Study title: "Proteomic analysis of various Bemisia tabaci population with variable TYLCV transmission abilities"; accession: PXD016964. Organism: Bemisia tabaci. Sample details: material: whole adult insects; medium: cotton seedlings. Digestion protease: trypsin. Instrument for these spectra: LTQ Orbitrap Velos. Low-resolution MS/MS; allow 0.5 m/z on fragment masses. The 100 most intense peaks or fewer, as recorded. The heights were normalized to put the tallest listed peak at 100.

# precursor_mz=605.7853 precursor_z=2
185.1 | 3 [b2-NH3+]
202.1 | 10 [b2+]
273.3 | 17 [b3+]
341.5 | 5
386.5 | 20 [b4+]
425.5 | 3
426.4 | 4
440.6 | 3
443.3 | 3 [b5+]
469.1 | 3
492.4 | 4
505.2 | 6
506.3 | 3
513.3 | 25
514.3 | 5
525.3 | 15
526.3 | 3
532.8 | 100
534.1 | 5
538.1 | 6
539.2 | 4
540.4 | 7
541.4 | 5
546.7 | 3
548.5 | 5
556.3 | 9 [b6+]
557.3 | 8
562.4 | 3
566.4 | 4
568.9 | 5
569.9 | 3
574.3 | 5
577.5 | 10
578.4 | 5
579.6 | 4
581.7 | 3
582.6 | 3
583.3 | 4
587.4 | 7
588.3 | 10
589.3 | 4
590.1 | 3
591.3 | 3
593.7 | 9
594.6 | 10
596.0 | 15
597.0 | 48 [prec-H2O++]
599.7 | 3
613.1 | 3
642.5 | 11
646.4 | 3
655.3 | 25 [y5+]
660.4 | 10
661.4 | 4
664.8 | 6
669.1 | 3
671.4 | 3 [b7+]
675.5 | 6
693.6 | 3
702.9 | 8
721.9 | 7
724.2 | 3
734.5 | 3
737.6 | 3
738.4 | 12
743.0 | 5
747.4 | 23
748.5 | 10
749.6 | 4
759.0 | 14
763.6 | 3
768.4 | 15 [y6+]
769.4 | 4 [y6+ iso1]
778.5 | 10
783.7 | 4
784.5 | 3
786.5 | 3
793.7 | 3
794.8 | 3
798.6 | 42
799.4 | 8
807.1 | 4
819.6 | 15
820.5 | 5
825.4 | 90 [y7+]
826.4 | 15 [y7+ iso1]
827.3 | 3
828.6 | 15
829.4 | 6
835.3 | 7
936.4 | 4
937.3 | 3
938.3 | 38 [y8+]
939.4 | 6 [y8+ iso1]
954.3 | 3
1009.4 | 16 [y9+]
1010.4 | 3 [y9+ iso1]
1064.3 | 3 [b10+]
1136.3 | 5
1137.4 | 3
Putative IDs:
  NSALGIDC[Methylthio]MLK - secure, 99%
PTMs: methylthio (MMTS) blocking on C8
Formula: C49H87N13O16S3
Precursor mass error: +0.4 ppm
Intensity explained: 34%
Bonds covered: 7 of 10
Protein: T-complex protein 1 subunit epsilon (BEMITA_LOCUS4032, A0A9P0A258)
Taxon: Bemisia tabaci
Precursor neutral mass: 1209.556 Da
Residues whose order the peaks leave open: N1-S2, C8-L10